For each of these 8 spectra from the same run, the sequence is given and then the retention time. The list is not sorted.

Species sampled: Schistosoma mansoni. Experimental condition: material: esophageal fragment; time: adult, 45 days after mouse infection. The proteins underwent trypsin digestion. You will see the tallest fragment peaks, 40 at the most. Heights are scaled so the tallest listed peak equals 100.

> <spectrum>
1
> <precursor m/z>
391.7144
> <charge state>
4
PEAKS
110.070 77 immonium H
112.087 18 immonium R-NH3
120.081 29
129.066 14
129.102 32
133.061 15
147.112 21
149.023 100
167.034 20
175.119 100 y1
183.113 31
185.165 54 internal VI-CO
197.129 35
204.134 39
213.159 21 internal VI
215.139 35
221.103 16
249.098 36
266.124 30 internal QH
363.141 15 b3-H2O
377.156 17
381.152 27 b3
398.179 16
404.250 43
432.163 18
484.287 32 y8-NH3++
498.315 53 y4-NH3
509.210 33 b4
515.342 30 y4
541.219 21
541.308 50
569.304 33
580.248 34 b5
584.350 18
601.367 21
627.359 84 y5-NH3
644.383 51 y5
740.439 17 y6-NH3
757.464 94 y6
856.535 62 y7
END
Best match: DQHQAQVIEALRR
Conf.: secure
tR = 33.7 min

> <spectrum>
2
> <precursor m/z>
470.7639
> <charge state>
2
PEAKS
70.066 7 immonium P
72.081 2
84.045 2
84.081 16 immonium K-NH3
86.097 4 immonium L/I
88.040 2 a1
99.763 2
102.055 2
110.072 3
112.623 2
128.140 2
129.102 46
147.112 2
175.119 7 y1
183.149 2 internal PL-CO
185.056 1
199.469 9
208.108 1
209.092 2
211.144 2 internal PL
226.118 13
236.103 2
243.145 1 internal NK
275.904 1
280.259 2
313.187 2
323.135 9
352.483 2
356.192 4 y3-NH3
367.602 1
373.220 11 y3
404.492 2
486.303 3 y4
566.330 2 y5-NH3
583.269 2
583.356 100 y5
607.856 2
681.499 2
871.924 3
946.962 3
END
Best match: DNKPLPTR
Conf.: probable
tR = 18.0 min

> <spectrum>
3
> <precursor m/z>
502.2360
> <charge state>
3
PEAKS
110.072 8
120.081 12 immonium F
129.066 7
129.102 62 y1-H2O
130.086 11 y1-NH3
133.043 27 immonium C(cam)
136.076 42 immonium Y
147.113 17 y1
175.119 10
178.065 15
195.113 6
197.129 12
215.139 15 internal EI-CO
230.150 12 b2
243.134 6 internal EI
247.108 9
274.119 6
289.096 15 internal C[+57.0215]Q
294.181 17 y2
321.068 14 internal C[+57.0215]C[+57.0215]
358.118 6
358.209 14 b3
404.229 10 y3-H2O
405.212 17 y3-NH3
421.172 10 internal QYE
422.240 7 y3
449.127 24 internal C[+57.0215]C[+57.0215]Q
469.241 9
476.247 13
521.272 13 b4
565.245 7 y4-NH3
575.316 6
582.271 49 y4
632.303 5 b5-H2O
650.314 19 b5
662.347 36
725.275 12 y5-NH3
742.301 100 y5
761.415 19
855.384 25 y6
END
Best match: TKQYEIC[+57.0215]C[+57.0215]QFK
Conf.: secure
tR = 32.9 min

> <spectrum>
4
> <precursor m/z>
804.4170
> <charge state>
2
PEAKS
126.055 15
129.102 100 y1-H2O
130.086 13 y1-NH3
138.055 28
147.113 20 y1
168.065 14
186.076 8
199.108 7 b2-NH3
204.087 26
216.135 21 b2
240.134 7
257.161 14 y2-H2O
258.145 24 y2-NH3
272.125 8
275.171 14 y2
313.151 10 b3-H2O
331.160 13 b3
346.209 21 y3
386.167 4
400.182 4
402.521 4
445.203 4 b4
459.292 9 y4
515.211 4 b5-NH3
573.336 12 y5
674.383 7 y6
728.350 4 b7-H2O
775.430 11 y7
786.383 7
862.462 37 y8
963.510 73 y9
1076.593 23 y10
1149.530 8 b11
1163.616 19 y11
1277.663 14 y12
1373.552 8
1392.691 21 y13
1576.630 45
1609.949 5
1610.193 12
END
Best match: SKDNSLTSTTNLAQK
Conf.: secure
tR = 26.5 min

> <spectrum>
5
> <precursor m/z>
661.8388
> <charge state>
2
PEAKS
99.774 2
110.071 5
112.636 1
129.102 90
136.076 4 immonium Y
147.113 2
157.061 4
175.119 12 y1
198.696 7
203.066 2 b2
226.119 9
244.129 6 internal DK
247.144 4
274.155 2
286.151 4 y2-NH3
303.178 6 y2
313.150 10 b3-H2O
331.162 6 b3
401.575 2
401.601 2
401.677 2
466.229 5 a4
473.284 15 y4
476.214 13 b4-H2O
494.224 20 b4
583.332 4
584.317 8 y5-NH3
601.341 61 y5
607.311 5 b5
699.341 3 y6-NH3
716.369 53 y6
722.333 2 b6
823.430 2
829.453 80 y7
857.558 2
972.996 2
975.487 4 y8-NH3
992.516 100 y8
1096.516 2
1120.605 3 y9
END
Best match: SDKYLDQGIQR
Conf.: secure
tR = 28.5 min

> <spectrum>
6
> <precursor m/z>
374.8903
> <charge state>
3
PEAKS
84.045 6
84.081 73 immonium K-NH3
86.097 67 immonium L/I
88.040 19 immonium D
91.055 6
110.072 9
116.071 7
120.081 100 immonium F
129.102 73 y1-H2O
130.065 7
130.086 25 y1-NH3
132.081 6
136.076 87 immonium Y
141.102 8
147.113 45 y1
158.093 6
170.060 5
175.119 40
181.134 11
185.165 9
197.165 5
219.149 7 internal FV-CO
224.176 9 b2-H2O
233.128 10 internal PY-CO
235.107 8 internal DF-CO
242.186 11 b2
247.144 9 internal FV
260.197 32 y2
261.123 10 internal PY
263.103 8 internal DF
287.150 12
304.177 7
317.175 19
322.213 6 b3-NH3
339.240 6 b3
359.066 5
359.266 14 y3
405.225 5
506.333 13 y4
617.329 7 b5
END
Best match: KIPYDFVIK
Conf.: secure
tR = 47.9 min

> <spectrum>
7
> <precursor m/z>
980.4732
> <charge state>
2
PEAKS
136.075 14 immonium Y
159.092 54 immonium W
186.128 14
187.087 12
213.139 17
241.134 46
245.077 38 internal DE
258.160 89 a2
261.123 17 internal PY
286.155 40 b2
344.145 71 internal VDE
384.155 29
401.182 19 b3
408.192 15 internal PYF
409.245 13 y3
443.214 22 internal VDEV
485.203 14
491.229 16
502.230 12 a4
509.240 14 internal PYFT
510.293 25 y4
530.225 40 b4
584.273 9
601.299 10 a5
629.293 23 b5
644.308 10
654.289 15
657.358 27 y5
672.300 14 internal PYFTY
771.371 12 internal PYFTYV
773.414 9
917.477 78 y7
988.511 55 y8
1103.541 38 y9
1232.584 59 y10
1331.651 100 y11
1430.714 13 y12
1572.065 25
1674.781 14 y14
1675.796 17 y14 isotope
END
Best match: WVDEVVEDAPYFTYVK
Conf.: secure
tR = 69.4 min

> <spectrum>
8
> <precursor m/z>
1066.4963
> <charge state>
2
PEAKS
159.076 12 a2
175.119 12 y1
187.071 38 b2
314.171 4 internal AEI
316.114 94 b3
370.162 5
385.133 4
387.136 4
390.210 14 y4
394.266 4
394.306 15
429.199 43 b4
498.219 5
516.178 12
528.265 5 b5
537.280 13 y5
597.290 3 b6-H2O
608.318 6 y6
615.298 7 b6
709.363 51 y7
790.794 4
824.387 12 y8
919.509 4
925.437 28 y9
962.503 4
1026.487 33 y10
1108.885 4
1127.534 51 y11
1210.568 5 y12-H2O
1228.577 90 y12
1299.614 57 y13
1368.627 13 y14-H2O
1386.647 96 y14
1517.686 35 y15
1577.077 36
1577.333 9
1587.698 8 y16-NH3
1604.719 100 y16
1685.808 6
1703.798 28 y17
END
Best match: DAEIVSMSATTTTDTAFGSAR
Conf.: secure
tR = 55.6 min